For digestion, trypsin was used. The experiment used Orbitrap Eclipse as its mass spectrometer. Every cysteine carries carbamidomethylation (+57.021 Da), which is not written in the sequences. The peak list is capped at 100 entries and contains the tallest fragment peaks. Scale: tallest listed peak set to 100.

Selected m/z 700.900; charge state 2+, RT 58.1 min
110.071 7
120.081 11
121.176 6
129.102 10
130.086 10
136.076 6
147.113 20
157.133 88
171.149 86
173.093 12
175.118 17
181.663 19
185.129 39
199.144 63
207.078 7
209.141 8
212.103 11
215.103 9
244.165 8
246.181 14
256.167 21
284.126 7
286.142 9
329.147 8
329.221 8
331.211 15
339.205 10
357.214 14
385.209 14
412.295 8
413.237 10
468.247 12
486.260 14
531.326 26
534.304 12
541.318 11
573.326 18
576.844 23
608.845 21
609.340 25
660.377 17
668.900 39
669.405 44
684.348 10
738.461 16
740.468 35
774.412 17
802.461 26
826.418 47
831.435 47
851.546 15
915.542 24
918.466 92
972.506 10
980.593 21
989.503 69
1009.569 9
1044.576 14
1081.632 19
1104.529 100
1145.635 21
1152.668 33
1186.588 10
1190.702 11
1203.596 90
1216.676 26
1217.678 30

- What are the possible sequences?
  AIATEIGRPVM(ox)VK 99%

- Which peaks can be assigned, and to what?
  - 129.10: y1-H2O
- 130.09: y1-NH3
- 147.11: y1
- 157.13: a2
- 185.13: b2
- 246.18: y2
- 256.17: b3
- 329.22: a4
- 339.21: b4-H2O
- 357.21: b4
- 468.25: b5-H2O
- 486.26: b5
- 573.33: y10++
- 576.84: y11-CH4SO++
- 608.85: y11++
- 668.90: p-CH4SO++
- 669.41: p-CH4SO++ M+1
- 738.46: y7-CH4SO
- 802.46: y7
- 851.55: y8-CH4SO
- 915.54: y8
- 980.59: y9-CH4SO
- 1044.58: y9
- 1081.63: y10-CH4SO
- 1145.64: y10
- 1152.67: y11-CH4SO
- 1216.68: y11
- 1217.68: y11 M+1
Likely also present: VVVDASGNESIGVR, 2+, precursor 701.37. Ions: y1 175.12, b2 199.14, y3 331.21, b4 413.24, y5 531.33, y7 774.41, y8 831.44, y9 918.47, y10 989.50, y11 1104.53, y12 1203.60